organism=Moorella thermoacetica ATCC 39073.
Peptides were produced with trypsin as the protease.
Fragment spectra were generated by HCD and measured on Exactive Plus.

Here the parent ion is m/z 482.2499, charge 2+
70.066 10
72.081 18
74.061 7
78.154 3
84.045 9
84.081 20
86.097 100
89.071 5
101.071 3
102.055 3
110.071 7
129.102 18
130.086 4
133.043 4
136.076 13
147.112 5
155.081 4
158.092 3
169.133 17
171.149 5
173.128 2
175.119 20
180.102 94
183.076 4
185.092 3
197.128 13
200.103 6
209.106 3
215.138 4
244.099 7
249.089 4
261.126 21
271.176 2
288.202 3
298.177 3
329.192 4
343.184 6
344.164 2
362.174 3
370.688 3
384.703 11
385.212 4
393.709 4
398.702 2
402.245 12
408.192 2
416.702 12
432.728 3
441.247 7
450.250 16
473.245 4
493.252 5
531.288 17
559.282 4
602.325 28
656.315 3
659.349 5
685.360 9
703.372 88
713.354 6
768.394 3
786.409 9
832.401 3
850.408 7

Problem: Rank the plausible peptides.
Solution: LM(+15.99)TAENIR, 0.99

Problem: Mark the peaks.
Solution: y1 at 175.119, y2 at 288.202, y3 at 402.245, y4 at 531.288, y5 at 602.325, y6 at 703.372, y7 at 850.408, b2 at 261.126, b3 at 362.174, y1-NH3 at 158.092, y2-NH3 at 271.176, y6-H2O at 685.360, y6-H2O++ at 343.184, y7-CH4SO at 786.409, y7-H2O at 832.401, y7-H2O++ at 416.702, b2-CH4SO at 197.128, b3-CH4SO at 298.177, b3-H2O at 344.164, precursor-CH4SO++ at 450.250, precursor-H2O++ at 473.245, int M(+15.99)T at 249.089, T immonium at 74.061, E-H2O immonium at 84.045, L/I immonium at 86.097, E immonium at 102.055